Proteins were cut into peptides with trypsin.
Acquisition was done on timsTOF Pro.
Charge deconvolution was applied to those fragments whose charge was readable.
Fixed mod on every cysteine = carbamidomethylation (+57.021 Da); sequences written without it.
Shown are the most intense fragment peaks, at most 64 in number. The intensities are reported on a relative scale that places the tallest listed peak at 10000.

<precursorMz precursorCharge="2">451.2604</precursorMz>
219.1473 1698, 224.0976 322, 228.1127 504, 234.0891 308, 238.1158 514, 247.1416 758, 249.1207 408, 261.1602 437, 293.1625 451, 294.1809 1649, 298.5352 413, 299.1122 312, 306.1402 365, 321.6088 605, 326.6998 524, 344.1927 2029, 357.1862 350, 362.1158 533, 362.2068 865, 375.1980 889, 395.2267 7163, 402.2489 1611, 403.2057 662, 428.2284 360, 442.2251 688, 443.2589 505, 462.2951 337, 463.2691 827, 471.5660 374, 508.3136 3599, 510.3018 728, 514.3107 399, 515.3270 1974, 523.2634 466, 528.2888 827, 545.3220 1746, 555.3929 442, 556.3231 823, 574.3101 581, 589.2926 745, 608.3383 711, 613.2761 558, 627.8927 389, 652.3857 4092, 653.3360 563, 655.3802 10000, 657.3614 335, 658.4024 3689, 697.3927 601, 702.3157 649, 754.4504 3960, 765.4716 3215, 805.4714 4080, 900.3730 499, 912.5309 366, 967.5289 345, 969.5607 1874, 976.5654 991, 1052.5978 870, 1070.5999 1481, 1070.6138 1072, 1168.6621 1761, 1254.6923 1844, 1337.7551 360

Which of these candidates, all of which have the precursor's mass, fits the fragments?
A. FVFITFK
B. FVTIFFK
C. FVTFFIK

Answer: A
Matched b and y ions stand at 7 for A, 5 for B and 3 for C.

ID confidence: 0.99
Peak annotations: 219.1473 = a2, 247.1416 = b2, 294.1809 = y2, 362.2068 = internal FIT, 395.2267 = y3, 508.3136 = y4, 608.3383 = b5, 655.3802 = y5, 754.4504 = y6